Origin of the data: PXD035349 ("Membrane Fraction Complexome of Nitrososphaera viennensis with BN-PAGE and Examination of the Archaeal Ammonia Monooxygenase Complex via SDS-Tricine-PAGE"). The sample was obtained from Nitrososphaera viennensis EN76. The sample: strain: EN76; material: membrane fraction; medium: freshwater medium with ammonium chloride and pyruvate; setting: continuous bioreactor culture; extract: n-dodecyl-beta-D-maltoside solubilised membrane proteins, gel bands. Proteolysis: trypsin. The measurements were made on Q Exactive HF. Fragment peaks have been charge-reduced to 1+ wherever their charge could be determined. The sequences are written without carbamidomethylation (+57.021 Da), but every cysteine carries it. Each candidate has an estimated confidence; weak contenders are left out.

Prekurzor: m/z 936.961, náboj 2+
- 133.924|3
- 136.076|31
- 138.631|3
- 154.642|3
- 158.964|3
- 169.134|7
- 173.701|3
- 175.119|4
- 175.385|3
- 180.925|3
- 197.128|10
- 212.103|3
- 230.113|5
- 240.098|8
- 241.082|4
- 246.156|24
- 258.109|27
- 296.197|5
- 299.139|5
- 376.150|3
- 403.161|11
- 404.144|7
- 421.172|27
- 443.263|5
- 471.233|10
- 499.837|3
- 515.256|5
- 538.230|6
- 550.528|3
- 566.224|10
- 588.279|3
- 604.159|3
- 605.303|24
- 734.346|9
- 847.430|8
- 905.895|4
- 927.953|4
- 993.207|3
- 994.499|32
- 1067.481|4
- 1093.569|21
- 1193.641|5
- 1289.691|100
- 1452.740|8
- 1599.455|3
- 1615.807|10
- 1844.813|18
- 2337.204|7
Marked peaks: 175.12 [y1], 246.16 [y2], 605.30 [y5], 734.35 [y6], 847.43 [y7], 994.50 [y8], 1093.57 [y9], 1289.69 [y11], 1452.74 [y12], 1615.81 [y13], 258.11 [b2], 421.17 [b3], 588.28 [y5-NH3], 240.10 [b2-H2O], 241.08 [b2-NH3], 403.16 [b3-H2O], 404.14 [b3-NH3], 566.22 [b4-H2O], 230.11 [a2], 927.95 [precursor-H2O++], 169.13 [int. PV-CO], 197.13 [int. PV], 296.20 [int. PVV], 443.26 [int. PVVF], 136.08 [imm. Y]
First choice: QEYYPVVFIEPFDAR
Confidence: 99%
PTMs: none | Molecular formula: C90H125N19O25 | Bond coverage: 10 of 14 | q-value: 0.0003 | Protein: histidine kinase (NVIE_001570, A0A060HME2) | Protein's organism: Nitrososphaera viennensis | Precursor neutral mass: 1871.907 Da